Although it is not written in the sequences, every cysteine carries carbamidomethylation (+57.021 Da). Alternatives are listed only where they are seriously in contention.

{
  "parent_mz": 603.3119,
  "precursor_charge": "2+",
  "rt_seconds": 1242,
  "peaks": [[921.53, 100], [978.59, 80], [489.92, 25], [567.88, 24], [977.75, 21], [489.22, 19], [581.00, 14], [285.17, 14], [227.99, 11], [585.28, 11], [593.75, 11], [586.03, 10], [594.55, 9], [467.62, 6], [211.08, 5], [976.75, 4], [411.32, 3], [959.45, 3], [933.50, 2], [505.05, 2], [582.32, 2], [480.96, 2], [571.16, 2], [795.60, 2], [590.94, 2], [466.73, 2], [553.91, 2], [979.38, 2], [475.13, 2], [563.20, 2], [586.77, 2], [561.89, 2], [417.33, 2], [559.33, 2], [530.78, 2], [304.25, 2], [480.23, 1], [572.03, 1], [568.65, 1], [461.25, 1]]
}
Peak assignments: none
Matches: no peptide assigned
Observed mass: 1204.609 Da

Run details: The origin of the sample is Homo sapiens. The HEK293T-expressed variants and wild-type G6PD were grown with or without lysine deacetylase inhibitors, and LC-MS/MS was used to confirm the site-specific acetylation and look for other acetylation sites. Sample details: genotype: G6PD site-specific acetyl-lysine K89; extract: in-gel trypsin digest of G6PD band. Protease used: trypsin. Instrument and fragmentation method: LTQ Orbitrap, CID. Fragments were measured at unit resolution, so match them within 0.5 m/z.